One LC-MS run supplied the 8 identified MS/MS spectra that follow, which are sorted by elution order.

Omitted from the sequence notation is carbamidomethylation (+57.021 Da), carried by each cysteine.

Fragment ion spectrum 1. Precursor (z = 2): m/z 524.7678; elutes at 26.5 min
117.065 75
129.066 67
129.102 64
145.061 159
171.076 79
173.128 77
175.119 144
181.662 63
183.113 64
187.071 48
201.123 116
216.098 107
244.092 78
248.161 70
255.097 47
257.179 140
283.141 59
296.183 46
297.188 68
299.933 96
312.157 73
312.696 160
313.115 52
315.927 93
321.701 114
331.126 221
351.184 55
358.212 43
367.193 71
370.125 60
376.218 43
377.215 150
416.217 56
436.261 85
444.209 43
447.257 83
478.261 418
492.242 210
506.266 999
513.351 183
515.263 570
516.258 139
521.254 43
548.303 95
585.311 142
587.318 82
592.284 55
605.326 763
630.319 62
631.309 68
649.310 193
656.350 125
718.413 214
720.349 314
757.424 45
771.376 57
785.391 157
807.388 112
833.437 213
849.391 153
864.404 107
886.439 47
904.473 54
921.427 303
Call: SGADLGTAQTK
Confidence: 0.99
Other contenders: none
What each peak is:
  117.065 a2
  129.102 y1-H2O
  145.061 b2
  216.098 b3
  244.092 int GAD
  248.161 y2
  313.115 b4-H2O
  331.126 b4
  358.212 y3-H2O
  376.218 y3
  416.217 a5
  444.209 b5
  447.257 y4
  516.258 prec-NH3++
  548.303 y5
  587.318 y6-H2O
  605.326 y6
  718.413 y7
  833.437 y8
  904.473 y9
Probably mixed in: GAGGSDLDTTR (2+, m/z 525.25): b2 129.066, y1 175.119, y3 377.215, y4 492.242, y6 720.349, y7 807.388, y8 864.404, y9 921.427

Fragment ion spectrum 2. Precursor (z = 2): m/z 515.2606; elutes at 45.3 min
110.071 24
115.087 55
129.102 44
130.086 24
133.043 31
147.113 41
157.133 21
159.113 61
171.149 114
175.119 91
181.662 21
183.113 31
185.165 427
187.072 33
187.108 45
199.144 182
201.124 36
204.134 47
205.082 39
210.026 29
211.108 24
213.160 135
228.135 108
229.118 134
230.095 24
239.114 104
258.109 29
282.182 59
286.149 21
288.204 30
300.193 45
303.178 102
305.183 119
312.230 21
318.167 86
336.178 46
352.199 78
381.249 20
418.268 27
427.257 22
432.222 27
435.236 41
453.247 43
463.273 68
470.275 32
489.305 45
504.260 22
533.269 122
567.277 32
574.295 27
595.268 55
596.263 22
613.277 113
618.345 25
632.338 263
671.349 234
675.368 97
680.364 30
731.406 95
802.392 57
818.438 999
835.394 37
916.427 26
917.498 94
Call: INMPQAAER
Confidence: 0.90
Other contenders: none
What each peak is:
  175.119 y1
  211.108 b2-NH3
  228.135 b2
  286.149 y2-H2O
  336.178 y6++
  574.295 y5
  671.349 y6
  802.392 y7
  916.427 y8
Probably mixed in: THLTCPCGEAITGK (3+, m/z 515.58): y1 147.113, y2 204.134, b2 239.114, y3 305.183, b3 352.199, y4 418.268, b4 453.247, y5 489.305, b5 613.277, y6 618.345, y7 675.368, y8 835.394

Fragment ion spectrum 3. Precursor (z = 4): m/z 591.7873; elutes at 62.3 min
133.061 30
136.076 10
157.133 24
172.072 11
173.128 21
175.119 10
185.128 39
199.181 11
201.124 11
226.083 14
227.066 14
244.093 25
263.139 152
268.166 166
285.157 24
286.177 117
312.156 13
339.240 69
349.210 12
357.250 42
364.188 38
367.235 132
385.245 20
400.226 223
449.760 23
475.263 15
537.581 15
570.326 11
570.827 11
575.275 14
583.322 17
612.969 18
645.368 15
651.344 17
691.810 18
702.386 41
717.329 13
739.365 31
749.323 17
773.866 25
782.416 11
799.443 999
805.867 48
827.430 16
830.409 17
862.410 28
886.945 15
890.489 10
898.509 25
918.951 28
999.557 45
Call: DQNGLLILDHDEHM(+15.99)RPDTTK
Confidence: 0.90
Other contenders: none
What each peak is:
  226.083 b2-H2O
  227.066 b2-NH3
  244.093 b2
  349.210 y3
  537.581 y13+++
  575.275 y14+++
  612.969 y15+++
  691.810 y11++
  717.329 y12-CH4SO++
  749.323 y12++
  773.866 y13-CH4SO++
  805.867 y13++
  830.409 y14-CH4SO++
  862.410 y14++
  886.945 y15-CH4SO++
  918.951 y15++
Probably mixed in: LATVPGGLSAAAR (2+, m/z 592.34): y1 175.119, b2 185.128, b3 286.177, b4 385.245, y5 475.263, y7 645.368, y8 702.386, y9 799.443, y10 898.509, y11 999.557

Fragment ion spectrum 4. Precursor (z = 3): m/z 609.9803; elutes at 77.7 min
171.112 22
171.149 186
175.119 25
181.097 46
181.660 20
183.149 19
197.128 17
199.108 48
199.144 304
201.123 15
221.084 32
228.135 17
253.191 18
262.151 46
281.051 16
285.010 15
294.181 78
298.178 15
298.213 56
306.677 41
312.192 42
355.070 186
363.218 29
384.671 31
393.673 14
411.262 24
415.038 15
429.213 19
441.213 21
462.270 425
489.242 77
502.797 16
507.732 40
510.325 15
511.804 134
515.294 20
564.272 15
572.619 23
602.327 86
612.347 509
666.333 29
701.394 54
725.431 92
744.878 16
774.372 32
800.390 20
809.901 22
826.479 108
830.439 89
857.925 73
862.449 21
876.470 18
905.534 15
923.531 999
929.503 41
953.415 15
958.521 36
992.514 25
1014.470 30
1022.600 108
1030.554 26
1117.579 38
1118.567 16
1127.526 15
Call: LPEYAHSTVEVLNAER
Confidence: 0.90
Other contenders: none
What each peak is:
  175.119 y1
  183.149 a2
  312.192 a3
  441.213 b8-H2O++
  489.242 y4
  564.272 b10++
  602.327 y5
  701.394 y6
  744.878 y13++
  800.390 y14-H2O++
  830.439 y7
  857.925 y15++
  929.503 y8
  1030.554 y9
  1117.579 y10
  1127.526 b10
Probably mixed in: VVVPTLPTAAPR (2+, m/z 610.87): b2 199.144, b3 298.213, y5 515.294, y6 612.347, y7 725.431, y8 826.479, y9 923.531, y10 1022.600

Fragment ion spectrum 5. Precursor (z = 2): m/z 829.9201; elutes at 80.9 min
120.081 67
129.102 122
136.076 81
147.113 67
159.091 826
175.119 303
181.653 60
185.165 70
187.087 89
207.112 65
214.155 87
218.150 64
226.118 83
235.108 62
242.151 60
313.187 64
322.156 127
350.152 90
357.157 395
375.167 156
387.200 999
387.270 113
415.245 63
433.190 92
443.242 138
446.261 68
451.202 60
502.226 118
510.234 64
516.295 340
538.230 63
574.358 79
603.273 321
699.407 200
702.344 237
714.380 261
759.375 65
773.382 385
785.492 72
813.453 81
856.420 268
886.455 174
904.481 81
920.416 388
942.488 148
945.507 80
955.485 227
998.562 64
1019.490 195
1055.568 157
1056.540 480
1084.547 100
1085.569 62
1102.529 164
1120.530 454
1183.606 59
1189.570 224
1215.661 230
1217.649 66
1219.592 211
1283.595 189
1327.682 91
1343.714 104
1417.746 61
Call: LVAWSSEGGQGAPPFR
Confidence: 0.90
Other contenders: none
What each peak is:
  120.081 imm. F
  159.091 imm. W
  175.119 y1
  185.165 a2
  226.118 int GAP
  516.295 y4
  773.382 b7
  886.455 y9
  1102.529 y11
  1189.570 y12
Probably mixed in: STWYTVM(+15.99)AVTDPDR (2+, m/z 829.38): b3 375.167, y3 387.200, y4 502.226, b4 538.230, y5 603.273, y6 702.344, y8 920.416, y9 1019.490, y10 1120.530, y11 1283.595

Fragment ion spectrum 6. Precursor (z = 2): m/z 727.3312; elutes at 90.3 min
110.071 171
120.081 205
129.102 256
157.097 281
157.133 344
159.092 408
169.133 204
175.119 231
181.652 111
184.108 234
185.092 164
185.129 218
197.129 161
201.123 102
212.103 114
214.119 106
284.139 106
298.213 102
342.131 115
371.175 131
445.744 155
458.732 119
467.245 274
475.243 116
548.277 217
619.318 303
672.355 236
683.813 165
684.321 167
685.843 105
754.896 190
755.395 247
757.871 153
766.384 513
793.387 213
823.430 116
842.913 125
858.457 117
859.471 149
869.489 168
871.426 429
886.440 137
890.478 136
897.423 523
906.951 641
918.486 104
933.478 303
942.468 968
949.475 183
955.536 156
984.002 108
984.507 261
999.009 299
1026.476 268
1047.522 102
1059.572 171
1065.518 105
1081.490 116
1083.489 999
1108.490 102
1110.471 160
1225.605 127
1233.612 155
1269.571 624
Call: SPWGEMFASTGQR
Confidence: 0.99
Other contenders: none
What each peak is:
  120.081 imm. F
  157.097 a2
  159.092 imm. W
  175.119 y1
  185.092 b2
  371.175 b3
  548.277 y5
  619.318 y6
  683.813 y12++
  684.321 y12++ iso1
  766.384 y7
  897.423 y8
  1026.476 y9
  1083.489 y10
  1269.571 y11

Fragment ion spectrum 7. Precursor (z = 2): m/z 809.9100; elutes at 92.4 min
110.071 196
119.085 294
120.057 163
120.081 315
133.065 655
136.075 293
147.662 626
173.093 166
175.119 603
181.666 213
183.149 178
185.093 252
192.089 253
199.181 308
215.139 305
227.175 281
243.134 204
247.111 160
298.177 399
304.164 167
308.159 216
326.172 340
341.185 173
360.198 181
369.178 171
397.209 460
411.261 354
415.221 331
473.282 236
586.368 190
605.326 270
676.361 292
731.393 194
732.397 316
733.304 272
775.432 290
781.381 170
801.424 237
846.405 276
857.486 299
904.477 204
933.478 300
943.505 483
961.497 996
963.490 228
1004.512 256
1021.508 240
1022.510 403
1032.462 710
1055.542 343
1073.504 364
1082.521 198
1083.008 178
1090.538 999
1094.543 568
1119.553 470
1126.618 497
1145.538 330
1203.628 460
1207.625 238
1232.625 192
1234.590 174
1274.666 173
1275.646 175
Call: EGSLIDM(+15.99)GVDQGLIR
Confidence: 0.90
Other contenders: none
What each peak is:
  175.119 y1
  369.178 b4-H2O
  586.368 y5
  857.486 y8
  1004.512 y9
  1055.542 y10-CH4SO
  1119.553 y10
  1232.625 y11
Probably mixed in: EITALEGEVATLSER (2+, m/z 809.42): b2 243.134, y2 304.164, b4 415.221, y5 605.326, y6 676.361, y7 775.432, y8 904.477, y9 961.497, y10 1090.538, y11 1203.628, y12 1274.666

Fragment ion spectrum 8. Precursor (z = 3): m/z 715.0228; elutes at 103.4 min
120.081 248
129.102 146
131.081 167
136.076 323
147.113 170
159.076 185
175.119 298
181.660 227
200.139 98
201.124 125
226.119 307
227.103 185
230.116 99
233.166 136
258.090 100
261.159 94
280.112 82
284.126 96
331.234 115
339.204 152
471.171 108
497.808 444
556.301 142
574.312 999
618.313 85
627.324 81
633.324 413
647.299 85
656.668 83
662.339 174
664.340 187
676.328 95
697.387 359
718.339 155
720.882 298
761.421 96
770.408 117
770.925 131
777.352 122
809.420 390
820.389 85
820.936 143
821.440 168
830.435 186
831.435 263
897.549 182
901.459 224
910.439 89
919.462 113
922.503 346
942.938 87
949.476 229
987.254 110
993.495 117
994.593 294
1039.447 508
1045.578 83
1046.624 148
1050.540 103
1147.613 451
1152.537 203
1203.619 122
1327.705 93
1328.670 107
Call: SASPCTVLTDGCHLVVDALK
Confidence: 0.90
Other contenders: none
What each peak is:
  129.102 y1-H2O
  131.081 a2
  147.113 y1
  159.076 b2
  331.234 y3
  556.301 y10++
  633.324 y17+++
  664.340 y12++
  720.882 y13++
  761.421 y14-H2O++
  770.408 y14++
  820.936 y15++
  821.440 y15++ iso1
  949.476 y17++

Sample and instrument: Species: Mycobacterium tuberculosis H37Rv. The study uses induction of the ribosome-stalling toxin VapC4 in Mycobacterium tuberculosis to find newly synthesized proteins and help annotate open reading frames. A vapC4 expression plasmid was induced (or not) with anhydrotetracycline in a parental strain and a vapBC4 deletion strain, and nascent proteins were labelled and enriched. Cultures induced with anhydrotetracycline 36 h, labelled with azidohomoalanine 12 h; newly synthesized proteins captured on alkyne click-chemistry resin, on-column trypsin digestion; label-free LC-MS/MS on Orbitrap Eclipse. Digestion: trypsin. Instrument used: Orbitrap Eclipse.